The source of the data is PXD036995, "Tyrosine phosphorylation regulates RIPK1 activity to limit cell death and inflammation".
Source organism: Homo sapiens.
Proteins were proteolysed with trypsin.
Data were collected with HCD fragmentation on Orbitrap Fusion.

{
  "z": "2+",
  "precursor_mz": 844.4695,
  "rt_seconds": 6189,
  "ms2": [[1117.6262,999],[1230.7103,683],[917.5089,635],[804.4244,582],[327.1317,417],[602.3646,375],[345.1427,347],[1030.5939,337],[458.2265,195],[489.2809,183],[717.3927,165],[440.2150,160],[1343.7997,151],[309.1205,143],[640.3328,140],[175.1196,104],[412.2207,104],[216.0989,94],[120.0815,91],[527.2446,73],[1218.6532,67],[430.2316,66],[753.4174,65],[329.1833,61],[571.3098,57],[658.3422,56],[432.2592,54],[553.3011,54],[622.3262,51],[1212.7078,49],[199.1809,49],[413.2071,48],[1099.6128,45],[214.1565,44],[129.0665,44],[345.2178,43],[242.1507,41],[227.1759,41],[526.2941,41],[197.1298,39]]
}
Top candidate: ESQILSLLSDIGSGIR
Match confidence: confident
Precursor error: +5.5 ppm | Matched intensity: 89% | Source protein: Inhibitor of nuclear factor kappa-B kinase subunit alpha (CHUK, O15111) | Location: 118-133 | Organism: Homo sapiens | Stretches of unproven order: E1-Q3, S13-I15
Ion assignments:
175.12 → y1
432.26 → y4
489.28 → y5
602.36 → y6
717.39 → y7
804.42 → y8
917.51 → y9
1030.59 → y10
1117.63 → y11
1230.71 → y12
1343.80 → y13
345.14 → b3
458.23 → b4
571.31 → b5
658.34 → b6
1099.61 → y11-H2O
1212.71 → y12-H2O
327.13 → b3-H2O
440.22 → b4-H2O
553.30 → b5-H2O
640.33 → b6-H2O
753.42 → b7-H2O
430.23 → a4
199.18 → int. IL-CO
214.16 → int. QI-CO
216.10 → int. SQ
227.18 → int. IL
242.15 → int. QI
329.18 → int. SQI